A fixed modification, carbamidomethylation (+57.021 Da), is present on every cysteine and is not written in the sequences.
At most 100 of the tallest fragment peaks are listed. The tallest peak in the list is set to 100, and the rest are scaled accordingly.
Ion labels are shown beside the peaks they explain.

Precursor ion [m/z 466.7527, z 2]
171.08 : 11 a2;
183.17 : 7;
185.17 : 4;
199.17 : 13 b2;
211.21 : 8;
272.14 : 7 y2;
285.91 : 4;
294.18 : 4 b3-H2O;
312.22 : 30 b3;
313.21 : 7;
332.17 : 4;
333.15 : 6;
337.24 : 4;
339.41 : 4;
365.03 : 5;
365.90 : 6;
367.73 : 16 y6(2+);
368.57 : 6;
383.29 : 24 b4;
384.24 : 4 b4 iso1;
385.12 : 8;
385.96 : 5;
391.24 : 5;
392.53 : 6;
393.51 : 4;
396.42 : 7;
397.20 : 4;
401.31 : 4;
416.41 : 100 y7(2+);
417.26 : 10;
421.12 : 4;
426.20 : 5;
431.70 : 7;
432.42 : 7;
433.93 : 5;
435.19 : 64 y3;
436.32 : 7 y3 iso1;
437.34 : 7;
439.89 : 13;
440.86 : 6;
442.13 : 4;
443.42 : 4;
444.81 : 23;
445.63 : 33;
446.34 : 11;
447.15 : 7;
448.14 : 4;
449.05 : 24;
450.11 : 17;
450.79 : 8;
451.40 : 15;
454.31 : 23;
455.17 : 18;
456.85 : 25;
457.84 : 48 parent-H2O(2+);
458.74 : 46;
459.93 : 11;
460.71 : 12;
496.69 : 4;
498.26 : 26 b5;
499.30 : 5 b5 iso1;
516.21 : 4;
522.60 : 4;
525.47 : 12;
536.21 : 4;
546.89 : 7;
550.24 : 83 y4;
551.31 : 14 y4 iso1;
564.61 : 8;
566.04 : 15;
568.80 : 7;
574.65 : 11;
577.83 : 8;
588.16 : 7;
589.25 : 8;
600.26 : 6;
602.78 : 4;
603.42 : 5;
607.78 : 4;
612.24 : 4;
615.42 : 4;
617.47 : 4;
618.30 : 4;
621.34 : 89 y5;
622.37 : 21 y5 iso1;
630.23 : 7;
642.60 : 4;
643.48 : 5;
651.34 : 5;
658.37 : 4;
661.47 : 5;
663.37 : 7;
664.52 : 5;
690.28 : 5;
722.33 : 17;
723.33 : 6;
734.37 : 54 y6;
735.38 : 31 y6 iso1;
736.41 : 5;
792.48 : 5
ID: TPLADYPR
Certainty: firm
Calculated monoisotopic mass: 931.4763 Da; Order not shown by the fragments: P7-R8

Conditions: Cells washed in phosphate buffer, sonicated, proteins precipitated with 2D Clean-Up kit, resuspended in urea buffer; label-free LC-MS/MS on Orbitrap Fusion. Conditions of this sample: organism: Azotobacter chroococcum; strain: NCIMB 8003; material: cells. The digesting enzyme was trypsin. Instrument = Orbitrap Fusion; fragmentation = CID. Fragment m/z values are accurate only to about 0.5.